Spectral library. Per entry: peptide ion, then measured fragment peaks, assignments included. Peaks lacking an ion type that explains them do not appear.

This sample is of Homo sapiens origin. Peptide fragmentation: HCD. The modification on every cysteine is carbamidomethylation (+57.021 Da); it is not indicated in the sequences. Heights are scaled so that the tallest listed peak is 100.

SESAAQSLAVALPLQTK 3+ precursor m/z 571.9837
129.102 17 y1-H2O
147.113 9 y1
171.113 7 internal-AV
183.149 19 internal-LP-CO
189.087 19 a2
211.144 26 internal-LP
217.082 18 b2
242.150 9 internal-LQ
248.161 15 y2
286.104 7 b3-H2O
293.681 11 y5²⁺
324.228 8 internal-LPL
339.203 24 internal-PLQ
358.211 10 y3-H2O
359.192 13 y3-NH3
376.220 7 y3
428.178 7 b5-H2O
440.251 8 internal-PLQT
489.303 8 y4
568.347 9 y5-H2O
586.356 100 y5
643.268 11 b7-H2O
661.282 9 b7
699.442 21 y6
756.351 7 b8-H2O
770.479 31 y7
827.385 8 b9-H2O
845.400 8 b9
869.545 10 y8
940.583 9 y9
Confidence: 0.99

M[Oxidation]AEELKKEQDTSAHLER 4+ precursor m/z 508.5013
175.119 49 y1
191.085 39 a2
201.087 23 internal-AE
219.080 23 b2
277.656 64 y4²⁺
304.161 30 y2
407.215 27 y7²⁺
417.245 100 y3
492.501 59 precursor-CH4SO⁴⁺
492.753 37 precursor-CH4SO⁴⁺ iso1
554.304 66 y4
584.272 22 y10-H2O²⁺
625.342 41 y5
657.325 40 y11²⁺
712.372 55 y6
813.421 22 y7
928.448 33 y8
Confidence: 0.99

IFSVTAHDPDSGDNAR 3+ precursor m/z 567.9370
110.072 16 immonium H
120.082 50 immonium F
175.120 10 y1
209.105 10 internal-AH
233.166 68 a2
253.095 19 internal-HD
261.161 26 b2
360.200 17 y3
425.182 12 internal-TAHD
542.231 29 y10²⁺
577.752 11 y11²⁺
619.282 32 y6
628.277 23 y12²⁺
721.324 73 y14²⁺
794.858 25 y15²⁺
831.364 100 y8
946.394 32 y9
1083.450 20 y10
Confidence: 0.99

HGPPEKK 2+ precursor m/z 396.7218
110.072 100 immonium H
127.087 12 internal-GP-CO
129.102 78 y1-H2O
130.086 40 y1-NH3
147.113 38 y1
155.082 16 internal-GP
167.093 20 a2
195.088 61 b2
195.114 6 internal-PP
227.103 16 internal-PE
252.134 8 internal-GPP
257.197 8 y2-H2O
274.130 7 b3-H2O
275.208 29 y2
324.156 34 internal-PPE
355.199 19 internal-PEK
381.176 25 internal-GPPE
387.720 9 precursor-H2O²⁺
452.250 52 internal-PPEK
490.242 14 a5
501.301 12 y4
518.236 49 b5
580.345 12 y5-H2O
598.357 53 y5
637.369 6 y6-H2O
646.328 20 b6
655.378 55 y6
Confidence: 0.99

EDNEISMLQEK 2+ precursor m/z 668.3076
219.079 8 internal-SM
226.082 20 internal-NE-H2O
227.065 22 b2-H2O
242.150 8 internal-LQ
244.092 24 internal-NE
245.075 5 b2
258.145 14 y2-H2O
276.155 8 y2
341.108 38 b3-H2O
371.191 5 internal-LQE
386.203 20 y3-H2O
387.188 15 y3-NH3
404.213 7 y3
470.150 27 b4-H2O
488.160 5 b4
517.300 30 y4
648.337 19 y5
735.372 100 y6
848.452 37 y7
Confidence: 0.99

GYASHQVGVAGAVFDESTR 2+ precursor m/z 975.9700
110.071 16 immonium H
175.118 10 y1
193.096 9 a2
221.093 6 b2
225.098 11 internal-SH
266.125 15 internal-HQ
353.156 13 internal-SHQ
363.198 16 y3
488.225 18 a5
492.241 65 y4
498.209 17 b5-H2O
516.219 29 b5
607.263 11 y5
616.285 6 a6
626.266 10 b6-H2O
644.278 57 b6
715.353 10 a7
725.335 7 b7-H2O
743.346 33 b7
754.332 18 y6
786.892 12 y15²⁺
800.367 10 b8
853.405 13 y7
899.434 18 b9
924.437 10 y8
970.479 9 b10
981.463 45 y9
1052.500 69 y10
1151.568 14 y11
1208.589 100 y12
1307.659 60 y13
1435.717 20 y14
Confidence: 0.99